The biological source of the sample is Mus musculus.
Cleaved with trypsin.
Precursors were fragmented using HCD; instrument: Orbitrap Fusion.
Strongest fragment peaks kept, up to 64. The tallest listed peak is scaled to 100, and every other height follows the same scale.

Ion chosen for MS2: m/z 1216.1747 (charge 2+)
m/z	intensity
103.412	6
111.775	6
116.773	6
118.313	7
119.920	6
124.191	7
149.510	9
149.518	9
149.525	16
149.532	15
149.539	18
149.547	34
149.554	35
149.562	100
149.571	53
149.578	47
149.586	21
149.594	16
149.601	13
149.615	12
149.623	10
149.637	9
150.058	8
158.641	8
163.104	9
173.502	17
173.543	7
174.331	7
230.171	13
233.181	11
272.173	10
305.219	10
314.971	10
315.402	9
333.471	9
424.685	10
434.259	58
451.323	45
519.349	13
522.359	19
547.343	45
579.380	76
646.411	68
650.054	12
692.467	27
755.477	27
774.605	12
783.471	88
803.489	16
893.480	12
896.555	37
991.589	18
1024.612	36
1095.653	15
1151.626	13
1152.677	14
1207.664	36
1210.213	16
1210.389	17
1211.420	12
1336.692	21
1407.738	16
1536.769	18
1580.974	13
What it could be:
1. (tmtpro)-EIVHIQAGQC(cam)GNQIGAK(tmtpro) [about even]
2. (tmtpro)-EIVHLQAGQC(cam)GNQIGAK(tmtpro) [about even]
I/L variants: identical fragment masses.
Matched peaks (best match):
m/z 434.259: b(1)
m/z 451.323: y(1)
m/z 519.349: a(2)
m/z 522.359: y(2)
m/z 547.343: b(2)
m/z 579.380: y(3)
m/z 646.411: b(3)
m/z 692.467: y(4)
m/z 755.477: a(4)
m/z 783.471: b(4)
m/z 893.480: y(14)(2+)
m/z 896.555: b(5)
m/z 991.589: y(7)
m/z 1024.612: b(6)
m/z 1095.653: b(7)
m/z 1151.626: y(8)
m/z 1152.677: b(8)
m/z 1207.664: prec-NH3(2+)
m/z 1336.692: y(10)
m/z 1407.738: y(11)